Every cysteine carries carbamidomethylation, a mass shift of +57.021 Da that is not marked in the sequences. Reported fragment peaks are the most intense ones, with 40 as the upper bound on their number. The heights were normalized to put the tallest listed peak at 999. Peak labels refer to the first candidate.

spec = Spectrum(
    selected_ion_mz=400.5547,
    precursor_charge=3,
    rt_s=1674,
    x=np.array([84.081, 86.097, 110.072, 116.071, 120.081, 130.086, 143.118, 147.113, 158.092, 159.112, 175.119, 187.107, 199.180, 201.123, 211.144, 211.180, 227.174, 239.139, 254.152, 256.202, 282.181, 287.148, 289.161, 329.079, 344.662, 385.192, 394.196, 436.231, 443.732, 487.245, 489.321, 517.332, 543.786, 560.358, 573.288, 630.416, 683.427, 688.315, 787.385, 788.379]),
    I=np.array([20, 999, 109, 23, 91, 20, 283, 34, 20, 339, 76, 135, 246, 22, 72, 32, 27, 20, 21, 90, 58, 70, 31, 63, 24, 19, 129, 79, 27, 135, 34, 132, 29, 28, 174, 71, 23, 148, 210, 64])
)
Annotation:
| m/z | ion |
|---|---|
| 175.12 | y(1) |
| 289.16 | y(2) |
| 436.23 | y(3) |
| 573.29 | y(4) |
| 287.15 | y(4)²⁺ |
| 688.32 | y(5) |
| 344.66 | y(5)²⁺ |
| 787.39 | y(6) |
| 394.20 | y(6)²⁺ |
| 443.73 | y(7)²⁺ |
| 487.25 | y(8)²⁺ |
| 543.79 | y(9)²⁺ |
| 227.17 | b(2) |
| 158.09 | y(1)-NH3 |
| 385.19 | y(6)-H2O²⁺ |
| 199.18 | a(2) |
| 159.11 | SV-CO internal |
| 187.11 | SV internal |
| 201.12 | LS internal |
| 86.10 | imm L/I |
| 110.07 | imm H |
| 120.08 | imm F |
Proposed peptide: LLSVVDHFNR
Probability correct: 0.99
Molecular formula: C54H86N16O15; Theoretical neutral mass: 1198.6459 Da; Error: -3.0 ppm; From protein: 26S proteasome non-ATPase regulatory subunit 7 (PSMD7, P51665); Residues: 16-25; Neutral mass: 1198.642 Da; Residues the ladder does not order: none

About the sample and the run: Sample species: Homo sapiens. The sample: run type: fraction series; strain: Hep3B; material: cells; health: hepatocellular carcinoma; method: Q Exactive, data-dependent LC-MS/MS; fraction: fraction 15. Precursors were fragmented using HCD.